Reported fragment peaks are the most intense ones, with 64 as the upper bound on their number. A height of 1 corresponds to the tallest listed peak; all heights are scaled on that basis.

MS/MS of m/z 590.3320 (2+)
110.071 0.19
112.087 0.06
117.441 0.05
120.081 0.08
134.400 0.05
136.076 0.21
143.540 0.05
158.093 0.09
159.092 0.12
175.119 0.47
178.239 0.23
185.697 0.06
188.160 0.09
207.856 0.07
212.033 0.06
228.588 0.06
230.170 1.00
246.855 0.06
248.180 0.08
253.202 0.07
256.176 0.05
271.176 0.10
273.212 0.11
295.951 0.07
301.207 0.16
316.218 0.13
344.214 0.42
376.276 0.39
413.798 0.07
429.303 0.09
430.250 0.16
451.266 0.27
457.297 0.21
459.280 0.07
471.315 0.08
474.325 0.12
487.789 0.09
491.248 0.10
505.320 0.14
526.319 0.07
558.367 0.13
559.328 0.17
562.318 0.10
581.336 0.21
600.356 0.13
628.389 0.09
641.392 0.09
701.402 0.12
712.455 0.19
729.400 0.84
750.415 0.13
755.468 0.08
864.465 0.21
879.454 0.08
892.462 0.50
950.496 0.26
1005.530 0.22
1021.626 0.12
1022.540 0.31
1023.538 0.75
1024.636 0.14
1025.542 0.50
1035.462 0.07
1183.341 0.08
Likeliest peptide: [+229.1629]-AELGEYIR (confidence 99%)
PTMs: a TMT 6/10/11-plex tag on the N-terminus
Calculated mass: 1178.6498 Da
Backbone bonds with an ion: 6 of 7
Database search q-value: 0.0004
Order not fixed by the main ion series: L3-G4
Ions assigned: 112.087: imm R-NH3 | 136.076: imm Y | 158.093: y1-NH3 | 175.119: y1 | 230.170: tag ion | 271.176: y2-NH3 | 273.212: a1 | 301.207: b1 | 430.250: b2 | 451.266: y3 | 600.356: b4 | 701.402: a5 | 729.400: b5 | 750.415: y6 | 864.465: a6 | 879.454: y7 | 892.462: b6

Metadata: Sampled organism(s): Felis catus. The study profiles metabolic reprogramming in the kidneys of domestic cats with spontaneous chronic kidney disease, comparing healthy controls, early-stage (IRIS 1/2) and late-stage (IRIS 3/4) CKD. Renal cortex and medulla proteomes were measured with TMT 6-plex multiplexing, with pooled reference channels in every set, alongside serum metabolomics and tissue RNA-seq. Recorded for this sample: material: kidney medulla. Enzyme: trypsin. The instrument used was Orbitrap Fusion Lumos.